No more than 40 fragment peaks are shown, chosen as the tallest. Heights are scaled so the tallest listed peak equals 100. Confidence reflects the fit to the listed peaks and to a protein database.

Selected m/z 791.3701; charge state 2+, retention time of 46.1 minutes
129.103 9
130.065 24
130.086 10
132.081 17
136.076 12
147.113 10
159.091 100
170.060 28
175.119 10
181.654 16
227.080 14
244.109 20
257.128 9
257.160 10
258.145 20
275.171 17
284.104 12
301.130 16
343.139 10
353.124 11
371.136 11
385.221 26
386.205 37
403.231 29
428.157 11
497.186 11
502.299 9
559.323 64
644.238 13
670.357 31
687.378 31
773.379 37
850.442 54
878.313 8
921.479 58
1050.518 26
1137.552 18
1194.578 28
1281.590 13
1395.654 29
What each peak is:
* 147.113 = y1+ +K
* 275.171 = y2+ +Q
* 403.231 = y3+ +Q
* 502.299 = y4+ +V
* 559.323 = y5+ +G
* 687.378 = y6+ +Q
* 850.442 = y7+ +Y
* 921.479 = y8+ +A
* 1050.518 = y9+ +E
* 1137.552 = y10+ +S
* 1194.578 = y11+ +G
* 1395.654 = y14+ +GGS
* 244.109 = b2+ +WG
* 301.130 = b3+ +G
* 129.103 = y1-H2O+
* 130.086 = y1-NH3+
* 257.160 = y2-H2O+
* 258.145 = y2-NH3+
* 385.221 = y3-H2O+
* 386.205 = y3-NH3+
* 670.357 = y6-NH3+
* 136.076 = Imm-Y
* 159.091 = Imm-W
Top hit: WGGSGSEAYQGVQQK
Match probability: 99%
Modified residues: none
Elemental formula: C68H100N20O24
Monoisotopic mass: 1580.7219 Da
Precursor error: +2.3 ppm
Protein: 6 kDa early secretory antigenic target (esxA, P9WNK7)
Position in protein: 43-57
Order not shown by the fragments: none

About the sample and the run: The sample derives from Mycobacterium tuberculosis H37Rv. The protease here was trypsin. Data acquired on Orbitrap Eclipse.